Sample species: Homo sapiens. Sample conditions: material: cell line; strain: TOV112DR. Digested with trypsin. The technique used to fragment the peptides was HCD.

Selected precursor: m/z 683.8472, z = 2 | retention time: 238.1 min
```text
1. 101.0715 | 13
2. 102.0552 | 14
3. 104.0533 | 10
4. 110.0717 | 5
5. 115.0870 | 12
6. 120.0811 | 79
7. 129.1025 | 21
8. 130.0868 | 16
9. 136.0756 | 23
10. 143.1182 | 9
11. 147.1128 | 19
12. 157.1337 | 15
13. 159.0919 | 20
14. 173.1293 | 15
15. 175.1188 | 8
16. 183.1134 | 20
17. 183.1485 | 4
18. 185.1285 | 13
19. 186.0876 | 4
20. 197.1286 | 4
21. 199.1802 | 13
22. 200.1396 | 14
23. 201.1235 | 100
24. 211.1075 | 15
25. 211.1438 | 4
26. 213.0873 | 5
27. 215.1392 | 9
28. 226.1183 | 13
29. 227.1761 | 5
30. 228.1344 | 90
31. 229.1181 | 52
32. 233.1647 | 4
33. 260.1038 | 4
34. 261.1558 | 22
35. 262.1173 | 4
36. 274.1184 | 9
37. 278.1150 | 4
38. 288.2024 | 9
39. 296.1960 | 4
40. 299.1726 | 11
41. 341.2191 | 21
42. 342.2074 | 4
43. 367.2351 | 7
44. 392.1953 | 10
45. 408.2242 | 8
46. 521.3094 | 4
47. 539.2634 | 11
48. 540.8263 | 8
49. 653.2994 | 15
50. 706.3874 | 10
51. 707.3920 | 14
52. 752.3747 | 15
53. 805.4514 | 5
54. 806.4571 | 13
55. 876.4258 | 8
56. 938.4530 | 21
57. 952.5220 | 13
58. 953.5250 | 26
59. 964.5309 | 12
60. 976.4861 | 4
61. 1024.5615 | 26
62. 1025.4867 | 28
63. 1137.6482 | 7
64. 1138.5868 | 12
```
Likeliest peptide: DILSWVNFMNK
Assignment confidence: almost certain, 99%
Other contenders: -
Molecular formula: C63H95N15O17S | Theoretical neutral mass: 1365.6751 Da | Share of listed intensity explained: 46% | Bonds covered: 8 of 10 | Organism: Homo sapiens | Neutral mass: 1365.680 Da | Order not fixed by the main ion series: D1-I2, V6-N7
Identified fragments: 104.0533 imm M; 120.0811 imm F; 129.1025 y1-H2O; 130.0868 y1-NH3; 147.1128 y1; 159.0919 imm W; 199.1802 int(IL-CO); 201.1235 a2; 211.1075 b2-H2O; 227.1761 int(IL); 229.1181 b2; 261.1558 y2; 262.1173 int(NF); 274.1184 int(SW); 392.1953 y3; 539.2634 y4; 752.3747 y6; 938.4530 y7; 1025.4867 y8